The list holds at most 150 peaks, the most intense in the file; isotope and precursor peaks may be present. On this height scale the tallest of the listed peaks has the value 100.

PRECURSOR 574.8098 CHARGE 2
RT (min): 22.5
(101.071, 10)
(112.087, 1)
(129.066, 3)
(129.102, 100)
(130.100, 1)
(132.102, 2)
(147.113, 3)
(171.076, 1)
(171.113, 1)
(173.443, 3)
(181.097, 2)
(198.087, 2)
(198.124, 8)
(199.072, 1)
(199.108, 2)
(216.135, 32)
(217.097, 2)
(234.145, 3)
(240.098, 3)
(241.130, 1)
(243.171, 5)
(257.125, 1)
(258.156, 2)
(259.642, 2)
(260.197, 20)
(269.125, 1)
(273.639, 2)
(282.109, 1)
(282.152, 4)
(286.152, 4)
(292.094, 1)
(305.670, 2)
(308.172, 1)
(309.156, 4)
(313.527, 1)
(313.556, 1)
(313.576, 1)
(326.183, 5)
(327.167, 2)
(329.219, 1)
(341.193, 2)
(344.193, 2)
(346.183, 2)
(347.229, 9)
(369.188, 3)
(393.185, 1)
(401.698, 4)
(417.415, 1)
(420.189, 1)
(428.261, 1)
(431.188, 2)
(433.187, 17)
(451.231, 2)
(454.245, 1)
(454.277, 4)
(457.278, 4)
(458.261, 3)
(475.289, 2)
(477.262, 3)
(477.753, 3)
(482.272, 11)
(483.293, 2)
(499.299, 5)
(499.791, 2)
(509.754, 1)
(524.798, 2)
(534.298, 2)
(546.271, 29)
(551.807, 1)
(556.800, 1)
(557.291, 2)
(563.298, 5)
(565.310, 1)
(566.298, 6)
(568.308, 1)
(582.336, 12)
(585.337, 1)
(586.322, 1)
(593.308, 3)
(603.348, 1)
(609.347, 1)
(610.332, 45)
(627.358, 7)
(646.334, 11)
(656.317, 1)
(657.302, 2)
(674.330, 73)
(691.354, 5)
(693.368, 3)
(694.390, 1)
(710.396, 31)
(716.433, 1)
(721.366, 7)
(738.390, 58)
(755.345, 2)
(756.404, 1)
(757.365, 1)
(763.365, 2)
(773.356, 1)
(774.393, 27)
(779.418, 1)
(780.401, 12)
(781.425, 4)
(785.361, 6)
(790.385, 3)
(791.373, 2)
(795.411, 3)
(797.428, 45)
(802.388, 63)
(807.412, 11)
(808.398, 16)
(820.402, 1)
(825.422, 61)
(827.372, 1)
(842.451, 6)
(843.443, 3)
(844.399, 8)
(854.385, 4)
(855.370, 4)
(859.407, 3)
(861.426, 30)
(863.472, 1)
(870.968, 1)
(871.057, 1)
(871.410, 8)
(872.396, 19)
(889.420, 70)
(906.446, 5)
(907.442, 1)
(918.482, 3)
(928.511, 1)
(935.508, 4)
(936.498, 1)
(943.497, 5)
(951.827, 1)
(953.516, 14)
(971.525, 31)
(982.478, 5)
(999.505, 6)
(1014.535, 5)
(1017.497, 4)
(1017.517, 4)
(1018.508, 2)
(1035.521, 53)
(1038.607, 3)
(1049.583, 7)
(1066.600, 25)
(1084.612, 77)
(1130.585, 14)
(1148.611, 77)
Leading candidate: REM(+15.99)LQQSKI, probability 99%
Modifications: oxidation on M3
Intensity explained: 51%
Neutral mass: 1147.605 Da
Peak annotations:
mz,ion
132.102,y1
260.197,y2
347.229,y3
475.289,y4
603.348,y5
716.433,y6
863.472,y7
286.152,b2
433.187,b3
546.271,b4
273.639,b4++
674.330,b5
802.388,b6
401.698,b6++
889.420,b7
1017.517,b8
243.171,y2-NH3
329.219,y3-H2O
457.278,y4-H2O
458.261,y4-NH3
585.337,y5-H2O
586.322,y5-NH3
928.511,y8-CH4SO
269.125,b2-NH3
369.188,b3-CH4SO
482.272,b4-CH4SO
610.332,b5-CH4SO
656.317,b5-H2O
657.302,b5-NH3
738.390,b6-CH4SO
785.361,b6-NH3
393.185,b6-NH3++
825.422,b7-CH4SO
871.410,b7-H2O
872.396,b7-NH3
953.516,b8-CH4SO
999.505,b8-H2O
258.156,a2
646.334,a5
774.393,a6
861.426,a7
566.298,precursor-NH3++
1148.611,precursor
326.183,int QSK-H2O
344.193,int QSK
101.071,imm(Q)
112.087,imm(R-NH3)

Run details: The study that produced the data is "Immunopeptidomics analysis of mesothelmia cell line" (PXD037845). Sample from Homo sapiens. The analysis was done without digesting the sample with a protease. Instrument: Orbitrap Fusion.